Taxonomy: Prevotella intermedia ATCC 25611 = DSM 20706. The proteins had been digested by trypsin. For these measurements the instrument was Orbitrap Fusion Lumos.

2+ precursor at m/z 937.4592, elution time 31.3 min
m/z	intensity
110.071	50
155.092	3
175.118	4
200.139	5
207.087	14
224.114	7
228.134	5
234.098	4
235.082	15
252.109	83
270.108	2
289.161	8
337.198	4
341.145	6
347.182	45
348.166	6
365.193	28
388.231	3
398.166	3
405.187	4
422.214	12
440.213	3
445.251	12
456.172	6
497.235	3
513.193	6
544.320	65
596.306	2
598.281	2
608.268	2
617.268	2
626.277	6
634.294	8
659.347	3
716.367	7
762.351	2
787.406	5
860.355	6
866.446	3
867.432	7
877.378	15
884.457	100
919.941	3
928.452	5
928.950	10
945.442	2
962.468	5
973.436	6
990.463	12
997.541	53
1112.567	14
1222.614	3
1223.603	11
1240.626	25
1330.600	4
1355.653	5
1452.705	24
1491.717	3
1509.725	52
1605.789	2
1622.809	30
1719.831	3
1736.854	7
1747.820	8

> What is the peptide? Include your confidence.
HNIGPDQDIPAGDVGVGGR, 0.99

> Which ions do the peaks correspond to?
* 175.12 = y1
* 289.16 = y3
* 388.23 = y4
* 445.25 = y5
* 544.32 = y6
* 659.35 = y7
* 716.37 = y8
* 787.41 = y9
* 884.46 = y10
* 997.54 = y11
* 1112.57 = y12
* 1240.63 = y13
* 1355.65 = y14
* 1452.71 = y15
* 1509.73 = y16
* 1622.81 = y17
* 1736.85 = y18
* 252.11 = b2
* 365.19 = b3
* 422.21 = b4
* 634.29 = b6
* 762.35 = b7
* 877.38 = b8
* 990.46 = b9
* 1330.60 = b13
* 866.45 = y10-H2O
* 867.43 = y10-NH3
* 1222.61 = y13-H2O
* 1223.60 = y13-NH3
* 1491.72 = y16-H2O
* 1605.79 = y17-NH3
* 1719.83 = y18-NH3
* 234.10 = b2-H2O
* 235.08 = b2-NH3
* 347.18 = b3-H2O
* 348.17 = b3-NH3
* 405.19 = b4-NH3
* 617.27 = b6-NH3
* 860.36 = b8-NH3
* 973.44 = b9-NH3
* 224.11 = a2
* 337.20 = a3
* 962.47 = a9
* 928.45 = precursor-H2O 2+
* 928.95 = precursor-NH3 2+
* 200.14 = NI-CO internal
* 228.13 = NI internal
* 270.11 = GPD internal
* 341.15 = PDQ internal
* 398.17 = GPDQ internal
* 440.21 = PAGDV internal
* 456.17 = PDQD internal
* 497.24 = PAGDVG internal
* 110.07 = imm. H